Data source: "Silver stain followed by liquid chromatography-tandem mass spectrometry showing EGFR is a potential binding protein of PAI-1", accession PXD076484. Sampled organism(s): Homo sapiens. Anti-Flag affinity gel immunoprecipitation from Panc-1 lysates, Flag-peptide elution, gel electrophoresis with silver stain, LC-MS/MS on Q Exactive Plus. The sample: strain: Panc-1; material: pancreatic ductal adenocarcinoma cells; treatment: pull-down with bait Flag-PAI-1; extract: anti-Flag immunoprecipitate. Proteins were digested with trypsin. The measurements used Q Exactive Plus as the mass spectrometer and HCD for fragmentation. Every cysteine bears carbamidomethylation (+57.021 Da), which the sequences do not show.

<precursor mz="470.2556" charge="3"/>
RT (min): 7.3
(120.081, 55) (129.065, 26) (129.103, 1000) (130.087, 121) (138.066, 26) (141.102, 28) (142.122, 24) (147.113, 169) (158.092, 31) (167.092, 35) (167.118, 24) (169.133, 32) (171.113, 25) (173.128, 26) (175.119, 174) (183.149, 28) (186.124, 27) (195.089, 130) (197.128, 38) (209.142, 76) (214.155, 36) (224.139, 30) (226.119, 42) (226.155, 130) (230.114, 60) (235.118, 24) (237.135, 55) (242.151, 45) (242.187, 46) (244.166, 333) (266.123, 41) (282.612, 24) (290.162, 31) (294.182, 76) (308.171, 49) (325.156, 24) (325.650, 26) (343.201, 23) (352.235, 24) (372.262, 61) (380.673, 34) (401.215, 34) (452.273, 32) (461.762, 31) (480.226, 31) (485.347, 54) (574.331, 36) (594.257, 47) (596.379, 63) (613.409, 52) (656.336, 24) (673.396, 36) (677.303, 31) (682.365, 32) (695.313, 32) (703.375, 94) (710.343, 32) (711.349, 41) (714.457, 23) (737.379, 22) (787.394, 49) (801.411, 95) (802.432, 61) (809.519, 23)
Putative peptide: LGHGDNTTQLKPK, probability 99%
Modified residues: none; Calculated mass: 1407.7470 Da; Protein: E3 ubiquitin-protein ligase HERC2 (HERC2, O95714); Protein positions: 3131-3143; Organism: Homo sapiens; Measured neutral mass: 1407.745 Da; Residues whose order the peaks leave open: L1-G2, G4-D5, N6-T7
Interpreted peaks: 129.103 y1-H2O, 130.087 y1-NH3, 147.113 y1, 171.113 b2, 226.155 y2-H2O, 244.166 y2, 290.162 b3-H2O, 308.171 b3, 343.201 internal TQL, 372.262 y3, 480.226 b5, 485.347 y4, 596.379 y5-NH3, 613.409 y5, 677.303 b7-H2O, 695.313 b7, 714.457 y6